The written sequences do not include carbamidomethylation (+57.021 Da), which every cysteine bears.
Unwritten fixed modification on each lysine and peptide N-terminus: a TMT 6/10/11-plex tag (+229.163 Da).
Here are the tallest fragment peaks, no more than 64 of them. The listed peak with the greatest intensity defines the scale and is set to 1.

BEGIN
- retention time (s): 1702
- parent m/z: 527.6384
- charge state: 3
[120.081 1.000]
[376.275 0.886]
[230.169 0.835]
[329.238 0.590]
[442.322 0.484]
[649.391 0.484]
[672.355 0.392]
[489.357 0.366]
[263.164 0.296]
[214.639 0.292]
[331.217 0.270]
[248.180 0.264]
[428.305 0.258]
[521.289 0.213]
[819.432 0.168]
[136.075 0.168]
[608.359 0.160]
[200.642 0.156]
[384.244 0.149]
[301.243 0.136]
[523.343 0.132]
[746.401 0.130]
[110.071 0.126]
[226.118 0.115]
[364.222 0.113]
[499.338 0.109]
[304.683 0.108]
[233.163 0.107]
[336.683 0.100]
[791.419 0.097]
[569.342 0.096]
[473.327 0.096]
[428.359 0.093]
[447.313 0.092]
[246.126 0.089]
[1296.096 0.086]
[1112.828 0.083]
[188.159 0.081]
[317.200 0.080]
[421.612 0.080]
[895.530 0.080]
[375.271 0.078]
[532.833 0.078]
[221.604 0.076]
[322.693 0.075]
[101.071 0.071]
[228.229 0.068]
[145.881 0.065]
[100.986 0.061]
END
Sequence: TPPM(ox)FLCIK (0.99)
PTMs: oxidation on M4 | Error: +3.9 ppm | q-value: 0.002 | Protein: Nuclear receptor coactivator 7 (NCOA7, Q5ZMS4) | Taxon: Gallus gallus | Measured neutral mass: 1579.893 Da | Order not shown by the fragments: P2-M4
Fragment assignments: imm F (120.081), whole tag (230.169), b1 (331.217), y1 (376.275), y2 (489.357), b4-CH4SO (608.359), y3 (649.391), b4 (672.355), b5 (819.432)

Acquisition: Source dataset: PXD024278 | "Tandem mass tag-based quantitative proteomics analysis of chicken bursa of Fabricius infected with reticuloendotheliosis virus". Sample: Gallus gallus. Protein digestion was performed with trypsin. MS2 spectra: HCD, acquired on Q Exactive Plus.